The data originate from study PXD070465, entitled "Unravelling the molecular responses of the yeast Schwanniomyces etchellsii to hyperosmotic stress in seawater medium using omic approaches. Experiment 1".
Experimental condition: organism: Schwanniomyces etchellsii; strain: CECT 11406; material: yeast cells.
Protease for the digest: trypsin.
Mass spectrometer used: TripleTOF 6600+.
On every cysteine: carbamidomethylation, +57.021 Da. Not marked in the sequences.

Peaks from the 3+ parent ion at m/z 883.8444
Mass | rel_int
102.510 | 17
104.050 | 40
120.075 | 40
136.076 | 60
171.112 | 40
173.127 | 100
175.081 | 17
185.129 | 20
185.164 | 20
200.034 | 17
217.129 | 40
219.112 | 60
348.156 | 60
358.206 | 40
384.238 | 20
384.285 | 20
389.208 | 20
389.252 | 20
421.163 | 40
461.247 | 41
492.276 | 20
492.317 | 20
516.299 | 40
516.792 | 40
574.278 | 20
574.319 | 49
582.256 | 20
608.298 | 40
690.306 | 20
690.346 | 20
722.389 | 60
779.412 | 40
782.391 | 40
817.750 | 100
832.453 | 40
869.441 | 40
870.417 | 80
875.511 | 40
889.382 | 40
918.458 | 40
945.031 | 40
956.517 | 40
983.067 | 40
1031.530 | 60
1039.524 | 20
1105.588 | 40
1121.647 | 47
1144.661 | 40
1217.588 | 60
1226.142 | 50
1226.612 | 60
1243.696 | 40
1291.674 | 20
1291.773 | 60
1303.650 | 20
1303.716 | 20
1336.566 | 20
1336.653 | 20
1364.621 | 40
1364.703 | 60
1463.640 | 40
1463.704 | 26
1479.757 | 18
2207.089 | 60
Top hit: AFELILSDKKVNGIFVNIFGGIVR 90%
Modifications: none; Intensity explained: 16%; Precursor neutral mass: 2648.511 Da
Peak assignments: 875.511 y8, 1121.647 y10, 1291.773 y12, 219.112 b2, 348.156 b3, 461.247 b4, 574.319 b5, 945.031 b17^2+